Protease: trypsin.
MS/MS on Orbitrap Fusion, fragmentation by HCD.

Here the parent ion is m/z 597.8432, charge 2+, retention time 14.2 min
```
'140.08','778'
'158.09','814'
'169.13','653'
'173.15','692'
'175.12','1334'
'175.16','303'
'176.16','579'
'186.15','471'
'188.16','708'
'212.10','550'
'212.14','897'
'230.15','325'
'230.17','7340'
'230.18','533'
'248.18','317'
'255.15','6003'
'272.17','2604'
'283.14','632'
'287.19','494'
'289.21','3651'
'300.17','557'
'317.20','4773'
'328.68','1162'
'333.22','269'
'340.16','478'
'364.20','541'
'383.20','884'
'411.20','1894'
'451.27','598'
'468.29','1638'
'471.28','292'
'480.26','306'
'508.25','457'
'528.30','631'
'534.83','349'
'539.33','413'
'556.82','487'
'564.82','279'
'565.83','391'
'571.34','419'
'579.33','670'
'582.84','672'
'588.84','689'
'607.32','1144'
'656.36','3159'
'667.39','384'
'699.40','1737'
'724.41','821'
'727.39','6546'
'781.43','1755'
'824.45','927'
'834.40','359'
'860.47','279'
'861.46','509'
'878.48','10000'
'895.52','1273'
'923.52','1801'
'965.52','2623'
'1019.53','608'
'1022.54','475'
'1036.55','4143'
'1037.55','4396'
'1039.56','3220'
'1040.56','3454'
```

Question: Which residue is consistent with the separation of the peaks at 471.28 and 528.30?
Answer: The peaks are 57.02 apart, matching glycine (G) with residue mass 57.02.

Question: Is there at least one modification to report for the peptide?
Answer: Yes. To be listed: a TMT 6/10/11-plex tag on the N-terminus.

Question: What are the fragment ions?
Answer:
158.09	y1-NH3
175.12	y1
212.10	internal-PGG
230.17	whole tag
255.15	y2-NH3
272.17	y2
283.14	internal-PGGA
289.21	a1
317.20	b1
340.16	internal-PGGAG
411.20	internal-PGGAGA
451.27	y4-NH3
468.29	y4
471.28	b3
528.30	b4
539.33	y5
579.33	y6-NH3
588.84	prec-H2O(2+)
656.36	b6
667.39	y7
699.40	a7
724.41	y8
727.39	b7
781.43	y9
824.45	b8
861.46	y10-NH3
878.48	y10
895.52	a9
923.52	b9

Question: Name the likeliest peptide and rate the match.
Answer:
* (+229.16)-SPGGAGAPVPR - confident, 99%

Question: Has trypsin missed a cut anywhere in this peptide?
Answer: No, none.

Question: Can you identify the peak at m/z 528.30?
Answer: The m/z 528.30 peak is b4, meaning the first 4 residues (SPGG), charge 1+.

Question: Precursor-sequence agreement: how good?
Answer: Using the theoretical m/z of 597.8433, one obtains an error of -0.1 ppm.

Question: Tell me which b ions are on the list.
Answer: b1, b3, b4, b6, b7, b8 and b9.